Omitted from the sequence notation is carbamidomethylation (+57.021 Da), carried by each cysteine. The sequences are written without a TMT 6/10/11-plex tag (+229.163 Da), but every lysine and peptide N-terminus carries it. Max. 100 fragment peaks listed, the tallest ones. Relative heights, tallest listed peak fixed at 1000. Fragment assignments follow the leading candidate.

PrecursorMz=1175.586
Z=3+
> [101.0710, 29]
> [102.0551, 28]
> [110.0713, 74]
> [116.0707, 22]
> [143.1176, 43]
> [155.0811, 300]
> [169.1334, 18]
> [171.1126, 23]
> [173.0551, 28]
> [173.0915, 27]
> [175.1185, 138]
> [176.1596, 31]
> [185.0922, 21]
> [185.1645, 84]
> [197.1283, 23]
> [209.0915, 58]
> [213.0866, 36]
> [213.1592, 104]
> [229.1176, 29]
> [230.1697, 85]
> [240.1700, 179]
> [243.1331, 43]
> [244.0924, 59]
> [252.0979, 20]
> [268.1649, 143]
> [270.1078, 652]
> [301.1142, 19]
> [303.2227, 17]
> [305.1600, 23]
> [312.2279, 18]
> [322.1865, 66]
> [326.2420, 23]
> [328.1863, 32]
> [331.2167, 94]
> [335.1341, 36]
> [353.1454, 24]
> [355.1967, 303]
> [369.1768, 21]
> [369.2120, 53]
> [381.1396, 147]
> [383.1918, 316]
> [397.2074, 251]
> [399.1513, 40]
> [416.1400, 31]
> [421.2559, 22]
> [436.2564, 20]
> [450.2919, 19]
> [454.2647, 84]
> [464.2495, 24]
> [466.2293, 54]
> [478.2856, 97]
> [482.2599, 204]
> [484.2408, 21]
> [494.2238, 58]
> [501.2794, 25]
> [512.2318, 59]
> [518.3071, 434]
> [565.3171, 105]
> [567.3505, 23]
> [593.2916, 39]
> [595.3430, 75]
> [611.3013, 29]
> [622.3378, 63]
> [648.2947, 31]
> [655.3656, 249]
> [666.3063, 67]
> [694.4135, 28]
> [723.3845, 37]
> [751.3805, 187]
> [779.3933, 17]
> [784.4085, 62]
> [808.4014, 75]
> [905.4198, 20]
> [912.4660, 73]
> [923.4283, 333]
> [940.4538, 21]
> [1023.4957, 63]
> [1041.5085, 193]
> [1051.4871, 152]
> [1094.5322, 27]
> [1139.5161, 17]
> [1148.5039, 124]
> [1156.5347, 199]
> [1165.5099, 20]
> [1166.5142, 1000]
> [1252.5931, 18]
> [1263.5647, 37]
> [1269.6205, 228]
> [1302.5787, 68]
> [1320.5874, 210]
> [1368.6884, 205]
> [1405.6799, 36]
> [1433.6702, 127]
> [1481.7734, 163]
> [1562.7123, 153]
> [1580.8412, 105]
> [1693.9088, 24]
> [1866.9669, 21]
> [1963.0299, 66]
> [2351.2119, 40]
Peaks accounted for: 175.1185 y1; 322.1865 y2; 421.2559 y3; 518.3071 y4; 655.3656 y5; 328.1863 y5++; 784.4085 y6; 912.4660 y7; 1041.5085 y8; 1156.5347 y9; 1269.6205 y10; 1368.6884 y11; 1481.7734 y12; 1580.8412 y13; 1693.9088 y14; 1963.0299 y17; 331.2167 b1; 478.2856 b2; 565.3171 b3; 622.3378 b4; 751.3805 b5; 808.4014 b6; 923.4283 b7; 1051.4871 b8; 1166.5142 b9; 1263.5647 b10; 1320.5874 b11; 1433.6702 b12; 1562.7123 b13; 305.1600 y2-NH3; 501.2794 y4-NH3; 1023.4957 y8-H2O; 1139.5161 y9-NH3; 1252.5931 y10-NH3; 905.4198 b7-H2O; 1148.5039 b9-H2O; 1302.5787 b11-H2O; 303.2227 a1; 450.2919 a2; 723.3845 a5; 1405.6799 a12; 143.1176 GI-CO internal; 155.0811 PG internal; 169.1334 PV-CO internal; 171.1126 GI internal; 173.0551 GD internal; 185.0922 DP-CO internal; 185.1645 IV-CO internal; 197.1283 PV internal; 213.0866 DP internal; 213.1592 IV internal; 229.1176 DI internal; 243.1331 IE internal; 244.0924 DQ internal; 268.1649 PGI internal; 270.1078 DPG internal; 301.1142 GDQ internal; 312.2279 VIV internal; 326.2420 IVI internal; 383.1918 DPGI internal; 397.2074 PGIE internal; 399.1513 EPGD internal; 416.1400 GDQD internal; 482.2599 PGDIV internal; 595.3430 PGDIVI internal; 101.0710 imm Q; 102.0551 imm E; 110.0713 imm H; 230.1697 tag ion
ID: TFSGEGDQDPGIEPGDIVIVLDEQEHPVFR (confidence 0.99)
Modified residues: only the fixed ones; Calculated monoisotopic mass: 3523.7310 Da; Backbone bonds with an ion: 27 of 29; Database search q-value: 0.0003; Protein: DnaJ homolog subfamily A member 1 (NEMVEDRAFT_v1g241689, A7RZ26); Protein's organism: Nematostella vectensis; Residues the ladder does not order: P14-D16

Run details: Sampled organism(s): Nematostella vectensis. Experimental condition: material: decellularized mesoglea (extracellular matrix). Protease: trypsin. For these measurements the instrument was Q Exactive.